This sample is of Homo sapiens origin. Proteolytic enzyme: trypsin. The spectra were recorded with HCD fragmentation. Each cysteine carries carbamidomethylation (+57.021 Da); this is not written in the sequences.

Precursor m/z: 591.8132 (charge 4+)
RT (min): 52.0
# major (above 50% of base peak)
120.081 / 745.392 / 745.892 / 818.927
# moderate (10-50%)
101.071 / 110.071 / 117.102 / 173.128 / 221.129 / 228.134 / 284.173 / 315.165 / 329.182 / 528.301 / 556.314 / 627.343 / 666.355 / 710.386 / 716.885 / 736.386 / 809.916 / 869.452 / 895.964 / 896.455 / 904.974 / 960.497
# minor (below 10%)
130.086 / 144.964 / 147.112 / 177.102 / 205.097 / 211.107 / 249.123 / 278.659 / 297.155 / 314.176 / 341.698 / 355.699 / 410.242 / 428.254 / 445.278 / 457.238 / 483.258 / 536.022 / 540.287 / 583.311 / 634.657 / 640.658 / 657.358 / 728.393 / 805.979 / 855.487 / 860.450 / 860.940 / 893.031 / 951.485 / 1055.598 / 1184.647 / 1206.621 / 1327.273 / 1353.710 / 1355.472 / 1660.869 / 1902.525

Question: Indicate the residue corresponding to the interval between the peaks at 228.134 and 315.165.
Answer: The spacing of 87.031 matches serine (S), whose residue mass is 87.032.

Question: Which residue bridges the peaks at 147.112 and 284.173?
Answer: The separation is 137.061, consistent with histidine (H) at residue mass 137.059.

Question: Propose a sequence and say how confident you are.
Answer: VQSLQATFGTFESILRSSQHK (0.99)

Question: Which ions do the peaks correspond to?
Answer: y1 147.112, y2 284.173, y7 855.487, y9 1055.598, y9++ 528.301, y10 1184.647, y11++ 666.355, y12++ 716.885, y13++ 745.392, y14++ 818.927, y15++ 869.452, y16++ 904.974, b2 228.134, b3 315.165, b4 428.254, b5 556.314, b6 627.343, b7 728.393, y1-NH3 130.086, y11-H2O++ 657.358, y13-H2O++ 736.386, y14-H2O++ 809.916, y15-H2O++ 860.450, y15-NH3++ 860.940, y16-H2O++ 895.964, y16-NH3++ 896.455, y17-NH3++ 960.497, b2-NH3 211.107, b3-H2O 297.155, b4-H2O 410.242, b7-H2O 710.386, int. FG-CO 177.102, int. FG 205.097, int. TF-CO 221.129, int. TF 249.123, int. QSL 329.182, int. QSLQ 457.238, Imm-Q 101.071, Imm-H 110.071, Imm-F 120.081, y13++ iso1 745.892

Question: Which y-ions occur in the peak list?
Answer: y1, y2, y7, y9, y10, y11, y12, y13, y14, y15 and y16.

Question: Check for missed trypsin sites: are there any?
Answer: Uncut after R16; total 1.